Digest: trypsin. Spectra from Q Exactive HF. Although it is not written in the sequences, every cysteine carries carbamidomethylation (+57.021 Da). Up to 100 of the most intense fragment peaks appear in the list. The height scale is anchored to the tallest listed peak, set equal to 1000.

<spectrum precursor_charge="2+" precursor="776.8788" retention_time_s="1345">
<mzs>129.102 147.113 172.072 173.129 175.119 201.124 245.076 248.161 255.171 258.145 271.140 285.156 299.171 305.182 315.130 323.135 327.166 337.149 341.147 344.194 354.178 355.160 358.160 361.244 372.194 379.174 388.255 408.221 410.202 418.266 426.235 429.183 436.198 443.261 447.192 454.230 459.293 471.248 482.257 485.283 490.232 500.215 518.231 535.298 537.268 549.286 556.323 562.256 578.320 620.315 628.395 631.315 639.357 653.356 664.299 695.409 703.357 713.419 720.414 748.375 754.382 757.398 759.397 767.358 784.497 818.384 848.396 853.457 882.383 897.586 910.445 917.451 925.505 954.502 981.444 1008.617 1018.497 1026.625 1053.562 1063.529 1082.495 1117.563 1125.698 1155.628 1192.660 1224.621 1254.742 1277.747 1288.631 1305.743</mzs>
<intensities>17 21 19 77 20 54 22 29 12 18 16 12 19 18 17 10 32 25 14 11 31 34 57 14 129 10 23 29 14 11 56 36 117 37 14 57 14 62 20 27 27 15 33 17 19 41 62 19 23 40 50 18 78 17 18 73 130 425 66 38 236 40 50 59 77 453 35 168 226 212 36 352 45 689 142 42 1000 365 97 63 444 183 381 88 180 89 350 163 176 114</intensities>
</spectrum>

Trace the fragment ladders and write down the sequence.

Taking the precursor at m/z 776.8788 with its charge of 2+, we get a neutral mass of 1551.743 Da.

y ladder from the C-terminus, baseline water + proton = 19.018:
y1 175.119: +156.101 = R
y3 379.174: +204.055 = a gap that fits G + M(+15.99) (order open)
y4 436.198: +57.024 = G
y5 549.286: +113.088 = L/I
y6 620.315: +71.029 = A
y7 767.358: +147.043 = M(+15.99)
y8 882.383: +115.025 = D
y9 981.444: +99.061 = V
y10 1082.495: +101.051 = T
Last y ion to MH+: 470.26 = a gap that this step does not resolve

b series, N-terminal residue first, counted from a proton (1.007):
b2 201.124: +200.117 = a gap that fits L/I + S, or T + V (order open)
b3 258.145: +57.021 = G
b4 372.194: +114.049 = N
b5 471.248: +99.054 = V
b(n) 1117.563: +646.315 = a gap that this step does not resolve

Sequence with mass gaps: <200.117>GNVTVDM[Oxidation]ALG<204.055>R. L = Leu or Ile.

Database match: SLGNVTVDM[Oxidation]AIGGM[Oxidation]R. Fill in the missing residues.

SL weighs 200.116, for the gap of 200.117.
GM[Oxidation] weighs 204.057, for the gap of 204.055.
Peptide mass: 1551.739 Da (calculated).

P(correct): 99%
Assignments: y1 (175.119) | y3 (379.174) | y4 (436.198) | y5 (549.286) | y6 (620.315) | y7 (767.358) | y8 (882.383) | y9 (981.444) | y10 (1082.495) | b2 (201.124) | b3 (258.145) | b4 (372.194) | b5 (471.248) | b11 (1117.563) | y5-CH4SO (485.283) | y6-CH4SO (556.323) | y7-CH4SO (703.357) | y8-CH4SO (818.384) | y9-CH4SO (917.451) | y10-CH4SO (1018.497) | y13-CH4SO (1288.631) | b4-H2O (354.178) | b4-NH3 (355.160) | b5-NH3 (454.230) | b7-H2O (653.356) | b11-CH4SO (1053.562) | a2 (173.129) | a4 (344.194) | a5 (443.261)